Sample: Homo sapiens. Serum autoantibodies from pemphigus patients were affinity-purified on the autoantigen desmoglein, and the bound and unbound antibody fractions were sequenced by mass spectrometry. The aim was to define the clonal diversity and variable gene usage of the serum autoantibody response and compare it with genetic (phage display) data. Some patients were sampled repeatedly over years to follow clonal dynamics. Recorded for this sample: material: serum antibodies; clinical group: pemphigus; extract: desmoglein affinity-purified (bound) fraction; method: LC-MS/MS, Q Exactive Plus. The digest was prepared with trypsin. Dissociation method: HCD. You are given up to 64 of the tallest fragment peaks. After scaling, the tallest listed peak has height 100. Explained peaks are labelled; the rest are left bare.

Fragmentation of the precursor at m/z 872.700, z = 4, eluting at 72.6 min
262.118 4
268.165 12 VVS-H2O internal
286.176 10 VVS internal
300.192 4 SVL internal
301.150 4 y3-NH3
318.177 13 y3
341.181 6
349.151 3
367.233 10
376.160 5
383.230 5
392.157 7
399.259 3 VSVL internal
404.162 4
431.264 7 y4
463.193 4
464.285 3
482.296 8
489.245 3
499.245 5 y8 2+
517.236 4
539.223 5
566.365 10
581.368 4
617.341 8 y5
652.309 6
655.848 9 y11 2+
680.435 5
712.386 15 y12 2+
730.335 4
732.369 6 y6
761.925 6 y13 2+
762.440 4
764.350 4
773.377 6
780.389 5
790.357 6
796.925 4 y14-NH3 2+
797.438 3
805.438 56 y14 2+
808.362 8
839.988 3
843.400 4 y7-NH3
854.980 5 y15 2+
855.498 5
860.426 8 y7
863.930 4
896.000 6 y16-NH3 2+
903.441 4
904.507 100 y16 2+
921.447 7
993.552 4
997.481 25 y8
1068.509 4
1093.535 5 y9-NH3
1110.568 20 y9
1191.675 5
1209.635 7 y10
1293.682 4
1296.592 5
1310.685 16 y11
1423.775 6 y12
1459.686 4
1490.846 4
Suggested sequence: (carb)-TKPREEQYNSTFRVVSVLTVLHQDWLNGK (good)
Mods: carbamylation on the N-terminus | Molecular formula: C155H243N45O47 | Share of listed intensity explained: 66% | Cleavages seen: 14 of 28 | Protein's organism: Homo sapiens | Measured neutral mass: 3486.771 Da